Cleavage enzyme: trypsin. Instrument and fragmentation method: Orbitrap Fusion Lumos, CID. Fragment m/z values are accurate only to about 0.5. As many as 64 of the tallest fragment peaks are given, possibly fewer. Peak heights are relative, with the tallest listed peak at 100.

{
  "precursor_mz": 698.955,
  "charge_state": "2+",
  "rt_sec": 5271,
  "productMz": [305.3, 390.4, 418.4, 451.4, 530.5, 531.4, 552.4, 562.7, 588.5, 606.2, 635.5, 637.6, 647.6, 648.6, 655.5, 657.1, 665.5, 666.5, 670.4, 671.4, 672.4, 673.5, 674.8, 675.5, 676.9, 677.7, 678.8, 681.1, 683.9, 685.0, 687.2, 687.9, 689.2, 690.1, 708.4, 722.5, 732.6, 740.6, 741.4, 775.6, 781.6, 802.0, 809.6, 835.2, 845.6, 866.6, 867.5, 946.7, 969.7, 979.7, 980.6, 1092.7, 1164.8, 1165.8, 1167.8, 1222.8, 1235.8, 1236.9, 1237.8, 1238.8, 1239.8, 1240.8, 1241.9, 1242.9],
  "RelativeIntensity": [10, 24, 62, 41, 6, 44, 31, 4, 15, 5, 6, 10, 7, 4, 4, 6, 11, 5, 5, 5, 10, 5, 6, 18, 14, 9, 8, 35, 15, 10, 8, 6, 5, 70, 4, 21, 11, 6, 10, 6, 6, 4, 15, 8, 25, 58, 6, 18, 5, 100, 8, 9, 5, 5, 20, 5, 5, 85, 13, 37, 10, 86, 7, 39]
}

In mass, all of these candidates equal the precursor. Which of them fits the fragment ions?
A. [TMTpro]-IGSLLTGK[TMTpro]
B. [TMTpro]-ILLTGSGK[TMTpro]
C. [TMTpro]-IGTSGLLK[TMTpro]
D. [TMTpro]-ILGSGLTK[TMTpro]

The peptide is [TMTpro]-ILGSGLTK[TMTpro] (D). Totals of matched b and y ions: 8 for A, 7 for B, 5 for C and 14 for D.

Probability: 99%
Interpreted peaks:
390.4	a1
418.4	b1
451.4	y1
531.4	b2
552.4	y2
588.5	b3
665.5	y3
666.5	y3 iso1
675.5	b4
690.1	p-H2O^2+
722.5	y4
732.6	b5
809.6	y5
845.6	b6
866.6	y6
867.5	y6 iso1
946.7	b7
979.7	y7
980.6	y7 iso1